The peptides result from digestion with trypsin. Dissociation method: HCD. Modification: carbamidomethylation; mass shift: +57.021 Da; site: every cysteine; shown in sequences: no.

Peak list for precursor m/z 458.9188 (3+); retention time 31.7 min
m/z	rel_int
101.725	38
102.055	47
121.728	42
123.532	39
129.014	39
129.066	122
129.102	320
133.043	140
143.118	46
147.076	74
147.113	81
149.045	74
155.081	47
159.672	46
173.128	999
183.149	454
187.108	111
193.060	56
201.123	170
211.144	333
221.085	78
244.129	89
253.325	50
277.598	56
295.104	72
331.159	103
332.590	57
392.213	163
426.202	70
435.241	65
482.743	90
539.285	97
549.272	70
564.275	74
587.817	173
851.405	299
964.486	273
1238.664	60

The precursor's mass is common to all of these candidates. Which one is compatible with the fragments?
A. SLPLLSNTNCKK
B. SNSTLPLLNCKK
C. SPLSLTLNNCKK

A (SLPLLSNTNCKK).

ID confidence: 0.99
Marked peaks:
y1	147.113
y3	435.241
y4	549.272
y7	851.405
y7++	426.202
y8	964.486
y8++	482.743
y9++	539.285
y10++	587.817
y10+++	392.213
b2	201.123
y1-H2O	129.102
a2	173.128
internal LP-CO	183.149
internal LP	211.144
imm. C(cam)	133.043